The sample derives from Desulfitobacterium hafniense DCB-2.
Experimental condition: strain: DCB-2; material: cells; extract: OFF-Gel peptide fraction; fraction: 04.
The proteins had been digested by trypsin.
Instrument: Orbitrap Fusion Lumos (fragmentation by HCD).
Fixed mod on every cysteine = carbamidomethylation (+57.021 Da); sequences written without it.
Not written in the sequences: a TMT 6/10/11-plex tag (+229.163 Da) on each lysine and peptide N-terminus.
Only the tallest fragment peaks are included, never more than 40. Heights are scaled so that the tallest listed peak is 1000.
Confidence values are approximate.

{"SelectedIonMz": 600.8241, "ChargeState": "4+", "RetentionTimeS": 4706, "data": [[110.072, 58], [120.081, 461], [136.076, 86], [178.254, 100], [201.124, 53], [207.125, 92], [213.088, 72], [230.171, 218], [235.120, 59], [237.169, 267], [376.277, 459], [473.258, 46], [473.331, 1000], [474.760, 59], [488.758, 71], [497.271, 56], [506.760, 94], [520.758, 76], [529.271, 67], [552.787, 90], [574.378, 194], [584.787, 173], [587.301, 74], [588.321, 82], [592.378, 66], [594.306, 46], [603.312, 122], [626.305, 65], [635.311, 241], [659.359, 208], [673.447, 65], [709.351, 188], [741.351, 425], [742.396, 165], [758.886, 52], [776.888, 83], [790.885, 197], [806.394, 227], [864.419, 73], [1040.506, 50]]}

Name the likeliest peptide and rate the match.
DATAAM[+15.9949]PHQTPDVFVTPK
Chance of being right: 98%

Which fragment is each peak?
110.072 = imm(H), 120.081 = imm(F), 201.124 = internal VT, 207.125 = internal PH-28, 213.088 = internal PD, 230.171 = whole tag, 235.120 = internal PH, 237.169 = y2^2+, 376.277 = y1, 473.331 = y2, 520.758 = b8^2+, 574.378 = y3, 584.787 = b9^2+, 588.321 = b4, 626.305 = b10-18^2+, 635.311 = b10^2+, 659.359 = b5, 673.447 = y4, 741.351 = b12^2+, 742.396 = b6-64, 790.885 = b13^2+, 806.394 = b6, 864.419 = b14^2+, 1040.506 = b8

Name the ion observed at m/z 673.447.
m/z 673.447, ion y4, the last 4 residues (VTPK), charge 1+.

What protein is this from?
FAD linked oxidase domain protein (Dhaf_4518, B8FWM1), residues 32 to 49.

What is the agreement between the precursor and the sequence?
The error is +4.7 ppm relative to the theoretical m/z of 600.8213.